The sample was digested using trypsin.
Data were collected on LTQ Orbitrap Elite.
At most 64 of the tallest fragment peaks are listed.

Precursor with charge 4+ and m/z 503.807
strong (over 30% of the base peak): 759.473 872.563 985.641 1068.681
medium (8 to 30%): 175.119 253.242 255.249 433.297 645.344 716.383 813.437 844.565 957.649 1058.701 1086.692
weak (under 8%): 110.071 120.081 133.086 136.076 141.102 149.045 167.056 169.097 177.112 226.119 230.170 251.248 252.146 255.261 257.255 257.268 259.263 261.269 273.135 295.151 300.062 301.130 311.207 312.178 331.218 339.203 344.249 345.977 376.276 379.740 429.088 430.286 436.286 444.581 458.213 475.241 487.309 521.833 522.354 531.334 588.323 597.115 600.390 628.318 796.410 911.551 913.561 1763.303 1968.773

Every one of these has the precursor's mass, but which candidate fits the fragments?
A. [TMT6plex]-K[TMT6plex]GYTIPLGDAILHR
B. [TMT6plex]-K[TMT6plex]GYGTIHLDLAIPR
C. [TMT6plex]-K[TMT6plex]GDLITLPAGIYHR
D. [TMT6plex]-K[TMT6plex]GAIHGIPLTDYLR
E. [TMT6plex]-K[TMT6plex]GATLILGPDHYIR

Answer: C, [TMT6plex]-K[TMT6plex]GDLITLPAGIYHR.

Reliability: confident
Ions assigned: 110.07 imm(H); 136.08 imm(Y); 141.10 internal PA-CO; 169.10 internal PA; 175.12 y1+; 226.12 internal PAG; 230.17 intact tag; 273.14 internal YH-CO; 295.15 y2-NH3+; 301.13 internal YH; 312.18 y2+; 339.20 internal LPAG; 458.21 y3-NH3+; 475.24 y3+; 588.32 y4+; 600.39 b7++; 628.32 y5-NH3+; 645.34 y5+; 716.38 y6+; 759.47 b3+; 796.41 y7-NH3+; 813.44 y7+; 844.57 a4+; 872.56 b4+; 957.65 a5+; 985.64 b5+; 1058.70 a6+; 1068.68 b6-H2O+; 1086.69 b6+